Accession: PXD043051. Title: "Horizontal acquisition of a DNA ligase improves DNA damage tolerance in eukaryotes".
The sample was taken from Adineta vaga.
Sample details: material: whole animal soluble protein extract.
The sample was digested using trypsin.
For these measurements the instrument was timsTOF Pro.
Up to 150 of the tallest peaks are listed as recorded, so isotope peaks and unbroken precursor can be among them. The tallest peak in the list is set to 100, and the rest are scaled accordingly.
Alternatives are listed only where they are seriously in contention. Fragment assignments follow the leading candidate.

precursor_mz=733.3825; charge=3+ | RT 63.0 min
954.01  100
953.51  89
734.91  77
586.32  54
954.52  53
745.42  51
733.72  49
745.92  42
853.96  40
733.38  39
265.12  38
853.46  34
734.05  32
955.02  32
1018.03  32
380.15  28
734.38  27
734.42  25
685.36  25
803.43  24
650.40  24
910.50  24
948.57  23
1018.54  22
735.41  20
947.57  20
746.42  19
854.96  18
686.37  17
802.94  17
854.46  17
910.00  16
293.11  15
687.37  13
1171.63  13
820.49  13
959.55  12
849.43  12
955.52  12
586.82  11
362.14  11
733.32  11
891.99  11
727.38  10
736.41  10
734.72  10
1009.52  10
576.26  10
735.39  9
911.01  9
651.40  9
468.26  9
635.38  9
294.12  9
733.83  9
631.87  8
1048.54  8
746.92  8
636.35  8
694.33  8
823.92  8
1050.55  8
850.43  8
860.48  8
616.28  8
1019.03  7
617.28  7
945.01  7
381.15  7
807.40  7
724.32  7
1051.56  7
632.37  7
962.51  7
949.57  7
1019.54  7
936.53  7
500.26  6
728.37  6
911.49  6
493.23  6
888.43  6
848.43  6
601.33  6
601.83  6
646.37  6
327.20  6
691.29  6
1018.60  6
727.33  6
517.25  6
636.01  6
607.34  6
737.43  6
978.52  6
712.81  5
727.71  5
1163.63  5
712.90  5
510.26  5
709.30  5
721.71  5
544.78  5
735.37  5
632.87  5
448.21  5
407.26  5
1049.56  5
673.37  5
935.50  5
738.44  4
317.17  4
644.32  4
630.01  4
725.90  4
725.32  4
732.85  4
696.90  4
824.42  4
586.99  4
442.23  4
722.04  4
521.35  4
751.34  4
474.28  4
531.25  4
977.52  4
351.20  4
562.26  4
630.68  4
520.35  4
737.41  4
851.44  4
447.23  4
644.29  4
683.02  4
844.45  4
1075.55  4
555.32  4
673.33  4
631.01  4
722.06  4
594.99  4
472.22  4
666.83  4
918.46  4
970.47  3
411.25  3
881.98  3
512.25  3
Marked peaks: 265.12 = a2; 293.11 = b2; 327.20 = internal PTK; 362.14 = b3-H2O; 380.15 = b3; 381.15 = b3 isotope; 407.26 = y3; 442.23 = internal DPTK; 468.26 = y8^2+; 493.23 = b4; 520.35 = y4; 576.26 = b5-H2O; 635.38 = y5; 636.01 = y17^3+; 636.35 = y17^3+ isotope; 646.37 = y11^2+; 691.29 = b6-H2O; 696.90 = y12^2+; 709.30 = b6; 727.38 = p-H2O^3+; 733.38 = p^3+; 733.72 = p^3+ isotope; 734.05 = p^3+ 2nd isotope; 734.38 = p^3+ 3rd isotope; 745.42 = y13^2+; 745.92 = y13^2+ isotope; 746.42 = y13^2+ 2nd isotope; 746.92 = y13^2+ 3rd isotope; 802.94 = y14^2+; 803.43 = y14^2+ isotope; 820.49 = y7; 844.45 = y15-H2O^2+; 853.46 = y15^2+; 853.96 = y15^2+ isotope; 854.46 = y15^2+ 2nd isotope; 854.96 = y15^2+ 3rd isotope; 910.00 = y16^2+; 910.50 = y16^2+ isotope; 911.01 = y16^2+ 2nd isotope; 953.51 = y17^2+; 954.01 = y17^2+ isotope; 954.52 = y17^2+ 2nd isotope; 955.02 = y17^2+ 3rd isotope; 1009.52 = y18-NH3^2+; 1018.03 = y18^2+; 1018.54 = y18^2+ isotope; 1050.55 = y9; 1051.56 = y9 isotope; 1163.63 = y10
Proposed peptide: YESLTDPTKLDN(deam)GKDLFIK (99%)
PTMs: deamidation on N12 | Chemical formula: C99H156N22O34 | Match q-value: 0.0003